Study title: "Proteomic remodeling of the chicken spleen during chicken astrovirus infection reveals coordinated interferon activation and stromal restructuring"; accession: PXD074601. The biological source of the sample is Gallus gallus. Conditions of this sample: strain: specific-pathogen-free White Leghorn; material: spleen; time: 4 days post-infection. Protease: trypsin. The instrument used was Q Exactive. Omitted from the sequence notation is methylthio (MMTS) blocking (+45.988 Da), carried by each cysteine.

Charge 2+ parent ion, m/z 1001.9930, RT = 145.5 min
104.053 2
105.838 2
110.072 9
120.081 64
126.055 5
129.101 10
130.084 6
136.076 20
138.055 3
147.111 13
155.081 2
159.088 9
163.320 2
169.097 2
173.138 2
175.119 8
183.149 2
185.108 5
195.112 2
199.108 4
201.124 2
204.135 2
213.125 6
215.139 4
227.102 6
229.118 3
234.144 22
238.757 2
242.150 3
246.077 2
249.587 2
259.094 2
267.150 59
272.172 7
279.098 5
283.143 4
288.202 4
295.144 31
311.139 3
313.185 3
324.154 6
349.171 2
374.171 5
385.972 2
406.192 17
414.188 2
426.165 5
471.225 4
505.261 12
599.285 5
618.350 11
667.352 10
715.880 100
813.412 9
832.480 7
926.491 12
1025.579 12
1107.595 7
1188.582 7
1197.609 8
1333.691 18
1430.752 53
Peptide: FFYDPPEFQTILVGDSK
Posterior probability: 99%
Close rivals: none close
Mods: none; Formula: C96H135N19O28; Calculated mass: 2001.9724 Da; Error: -0.5 ppm; Share of listed intensity explained: 77%; Cleavages seen: 11 of 16; Protein match: Histone PARylation factor 1 (HPF1, A0A8V0Y6A5); Taxon: Gallus gallus; Order not shown by the fragments: Y3-D4, P6-E7, F8-Q9, T10-I11
Interpreted peaks: 120.081 [imm. F]; 129.101 [y1-H2O]; 136.076 [imm. Y]; 147.111 [y1]; 195.112 [internal PP]; 199.108 [internal PE-CO]; 215.139 [internal TI]; 227.102 [internal PE]; 234.144 [y2]; 267.150 [a2]; 279.098 [internal YD]; 283.143 [internal FY-CO]; 295.144 [b2]; 311.139 [internal FY]; 324.154 [internal PPE]; 349.171 [y3]; 374.171 [internal PEF]; 406.192 [y4]; 426.165 [internal FYD]; 471.225 [internal PPEF]; 505.261 [y5]; 599.285 [internal PPEFQ]; 618.350 [y6]; 667.352 [y12(2+)]; 715.880 [y13(2+)]; 832.480 [y8]; 1107.595 [y10]; 1333.691 [y12]; 1430.752 [y13]